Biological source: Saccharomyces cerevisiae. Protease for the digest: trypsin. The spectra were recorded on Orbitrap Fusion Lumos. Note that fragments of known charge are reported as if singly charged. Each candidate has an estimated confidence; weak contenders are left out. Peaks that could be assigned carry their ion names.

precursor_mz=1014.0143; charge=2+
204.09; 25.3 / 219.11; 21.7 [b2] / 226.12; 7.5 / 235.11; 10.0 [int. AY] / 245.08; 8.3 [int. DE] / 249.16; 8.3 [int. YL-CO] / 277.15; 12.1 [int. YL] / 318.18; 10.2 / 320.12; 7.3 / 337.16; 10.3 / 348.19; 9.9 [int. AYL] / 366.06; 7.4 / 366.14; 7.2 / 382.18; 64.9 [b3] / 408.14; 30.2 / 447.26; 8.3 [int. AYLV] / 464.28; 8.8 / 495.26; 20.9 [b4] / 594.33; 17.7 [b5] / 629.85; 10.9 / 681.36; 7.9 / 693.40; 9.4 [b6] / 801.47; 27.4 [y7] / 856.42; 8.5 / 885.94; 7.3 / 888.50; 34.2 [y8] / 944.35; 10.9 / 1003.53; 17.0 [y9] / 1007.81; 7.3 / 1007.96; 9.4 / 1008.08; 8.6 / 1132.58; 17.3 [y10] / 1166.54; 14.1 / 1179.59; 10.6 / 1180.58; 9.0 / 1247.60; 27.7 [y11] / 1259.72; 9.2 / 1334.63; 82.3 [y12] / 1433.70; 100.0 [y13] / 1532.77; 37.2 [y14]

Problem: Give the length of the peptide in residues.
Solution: 18 amino acid residues.

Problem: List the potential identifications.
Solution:
1. FAYLVVSDEDSPTETLLK (0.99)

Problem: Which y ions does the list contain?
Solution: y7, y8, y9, y10, y11, y12, y13 and y14.